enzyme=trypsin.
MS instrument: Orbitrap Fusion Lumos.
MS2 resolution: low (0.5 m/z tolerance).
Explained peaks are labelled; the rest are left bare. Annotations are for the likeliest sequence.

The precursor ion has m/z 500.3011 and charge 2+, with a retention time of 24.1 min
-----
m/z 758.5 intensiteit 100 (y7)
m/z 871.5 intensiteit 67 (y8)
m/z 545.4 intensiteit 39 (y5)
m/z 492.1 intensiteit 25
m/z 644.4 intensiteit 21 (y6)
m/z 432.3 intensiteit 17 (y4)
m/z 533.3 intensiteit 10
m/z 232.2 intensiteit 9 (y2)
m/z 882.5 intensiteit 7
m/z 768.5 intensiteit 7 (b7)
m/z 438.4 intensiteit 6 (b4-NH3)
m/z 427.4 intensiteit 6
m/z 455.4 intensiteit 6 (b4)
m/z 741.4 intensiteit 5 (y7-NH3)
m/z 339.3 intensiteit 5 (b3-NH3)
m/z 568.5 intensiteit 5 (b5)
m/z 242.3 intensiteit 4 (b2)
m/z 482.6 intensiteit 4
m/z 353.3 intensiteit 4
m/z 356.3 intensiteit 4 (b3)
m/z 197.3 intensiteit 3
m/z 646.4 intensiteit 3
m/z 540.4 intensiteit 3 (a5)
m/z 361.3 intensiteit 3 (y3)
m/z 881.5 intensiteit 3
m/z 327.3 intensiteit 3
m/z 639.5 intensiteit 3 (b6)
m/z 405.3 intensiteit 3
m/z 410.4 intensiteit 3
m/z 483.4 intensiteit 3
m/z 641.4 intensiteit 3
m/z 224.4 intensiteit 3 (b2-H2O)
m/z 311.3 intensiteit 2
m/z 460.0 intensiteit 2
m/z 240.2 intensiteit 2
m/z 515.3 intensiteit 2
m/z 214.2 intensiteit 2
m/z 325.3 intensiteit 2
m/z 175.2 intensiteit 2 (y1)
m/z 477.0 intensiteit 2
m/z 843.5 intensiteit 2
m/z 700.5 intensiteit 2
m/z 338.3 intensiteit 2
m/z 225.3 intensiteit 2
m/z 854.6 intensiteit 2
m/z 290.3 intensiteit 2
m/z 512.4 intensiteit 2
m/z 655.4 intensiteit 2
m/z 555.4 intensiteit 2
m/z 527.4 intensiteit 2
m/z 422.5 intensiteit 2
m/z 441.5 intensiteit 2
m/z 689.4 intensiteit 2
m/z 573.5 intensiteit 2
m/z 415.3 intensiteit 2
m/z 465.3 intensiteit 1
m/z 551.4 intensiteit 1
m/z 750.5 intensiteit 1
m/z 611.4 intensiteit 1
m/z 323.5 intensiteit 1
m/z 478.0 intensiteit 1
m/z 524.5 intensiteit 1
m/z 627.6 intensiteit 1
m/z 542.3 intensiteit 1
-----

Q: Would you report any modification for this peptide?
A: Negative.

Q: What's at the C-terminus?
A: Arginine, i.e. R.

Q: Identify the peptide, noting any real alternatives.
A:
- KLNVIAEGR [0.99]

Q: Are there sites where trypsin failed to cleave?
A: 1 found, after K1.